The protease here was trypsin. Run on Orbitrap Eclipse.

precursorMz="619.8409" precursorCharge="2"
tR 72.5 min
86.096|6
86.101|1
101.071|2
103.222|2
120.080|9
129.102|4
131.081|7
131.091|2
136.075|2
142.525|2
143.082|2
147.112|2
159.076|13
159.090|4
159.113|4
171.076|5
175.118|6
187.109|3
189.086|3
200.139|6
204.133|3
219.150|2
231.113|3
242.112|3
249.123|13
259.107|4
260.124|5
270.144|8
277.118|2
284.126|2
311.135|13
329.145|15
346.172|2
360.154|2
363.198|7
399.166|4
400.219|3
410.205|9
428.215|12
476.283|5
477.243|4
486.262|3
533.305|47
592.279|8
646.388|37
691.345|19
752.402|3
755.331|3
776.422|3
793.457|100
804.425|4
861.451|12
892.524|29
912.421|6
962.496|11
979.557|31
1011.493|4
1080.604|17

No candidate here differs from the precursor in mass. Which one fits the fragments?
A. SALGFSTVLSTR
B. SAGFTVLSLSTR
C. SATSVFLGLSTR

SATSVFLGLSTR (C).

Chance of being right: 99%
Explained peaks: immonium L/I = 86.096 | immonium F = 120.080 | a2+ = 131.081 | b2+ = 159.076 | int SV-CO = 159.113 | int TS-H2O = 171.076 | y1+ = 175.118 | int SV = 187.109 | int TS = 189.086 | b3-H2O+ = 242.112 | b3+ = 260.124 | b4-H2O+ = 329.145 | y3-NH3+ = 346.172 | y3+ = 363.198 | b5-H2O+ = 428.215 | y4+ = 476.283 | y5+ = 533.305 | y6+ = 646.388 | y7+ = 793.457 | y8+ = 892.524 | y9+ = 979.557 | y10+ = 1080.604